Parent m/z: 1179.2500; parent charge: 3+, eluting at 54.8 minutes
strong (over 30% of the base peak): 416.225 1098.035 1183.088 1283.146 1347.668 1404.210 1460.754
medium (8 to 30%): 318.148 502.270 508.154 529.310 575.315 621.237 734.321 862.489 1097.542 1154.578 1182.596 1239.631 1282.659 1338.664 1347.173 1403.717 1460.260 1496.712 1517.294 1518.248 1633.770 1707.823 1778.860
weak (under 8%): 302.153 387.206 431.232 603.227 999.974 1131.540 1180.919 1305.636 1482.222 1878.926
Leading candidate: AVM[Oxidation]LAAN[Deamidated]AIMAGDAEIVVAGGQENMSAAPHVLPGSR
Certainty: 0.75
Other candidates: none of these (confidence 0.25)
Measured neutral mass: 3534.728 Da
Matched peaks: 416.225 = y(4), 529.310 = y(5), 862.489 = y(8), 1707.823 = y(17), 1778.860 = y(18), 1482.222 = y(30) 2+, 318.148 = b(3), 431.232 = b(4), 502.270 = b(5), 1633.770 = y(16)-NH3

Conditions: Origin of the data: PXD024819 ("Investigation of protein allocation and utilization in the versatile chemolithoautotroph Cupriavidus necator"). Species sampled: Cupriavidus necator H16. The sample: strain: H16 (DSM 428); genome: GCA_000009285.2; material: whole cells; setting: chemostat steady state; medium: minimal medium, ammonium limitation (fructose carbon source); dilution rate: 0.20 per hour. enzyme=trypsin. Spectra were recorded on Q Exactive HF using HCD fragmentation.